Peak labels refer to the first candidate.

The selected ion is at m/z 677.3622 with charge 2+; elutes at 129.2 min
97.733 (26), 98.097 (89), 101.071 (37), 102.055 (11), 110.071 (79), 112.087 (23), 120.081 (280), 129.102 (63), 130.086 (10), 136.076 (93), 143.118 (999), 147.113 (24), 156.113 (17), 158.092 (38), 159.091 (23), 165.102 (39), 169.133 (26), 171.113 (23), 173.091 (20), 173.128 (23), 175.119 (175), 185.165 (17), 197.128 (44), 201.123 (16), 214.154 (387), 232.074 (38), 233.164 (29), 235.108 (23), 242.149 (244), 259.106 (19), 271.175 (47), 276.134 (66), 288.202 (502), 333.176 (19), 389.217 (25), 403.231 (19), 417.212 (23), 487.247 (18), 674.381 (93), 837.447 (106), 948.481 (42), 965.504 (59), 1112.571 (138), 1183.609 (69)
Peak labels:
101.071  Imm-Q
112.087  Imm-R-NH3
120.081  Imm-F
136.076  Imm-Y
143.118  a1
158.092  y1-NH3
171.113  b1
175.119  y1
214.154  a2
242.149  b2
271.175  y2-NH3
276.134  int. FQ
288.202  y2
389.217  b3
403.231  y3
487.247  y4-NH3
674.381  y6
837.447  y7
948.481  y8-NH3
965.504  y8
1112.571  y9
1183.609  y10
Leading candidate: (+57.02)-IAFQYGITDLR
Probability correct: 90%
Alternative assignments: none
PTMs: carbamidomethylation on the N-terminus; Chemical formula: C62H96N16O18; Monoisotopic mass: 1352.7089 Da; Explained intensity: 84%; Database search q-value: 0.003; Observed mass: 1352.710 Da

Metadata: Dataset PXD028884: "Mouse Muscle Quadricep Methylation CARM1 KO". Taxonomy: Mus musculus. Conditions of this sample: material: quadriceps muscle; genotype: CARM1 muscle knockout; extract: monomethyl arginine immunoaffinity enrichment. Protease for the digest: trypsin. Acquired on Q Exactive HF with HCD.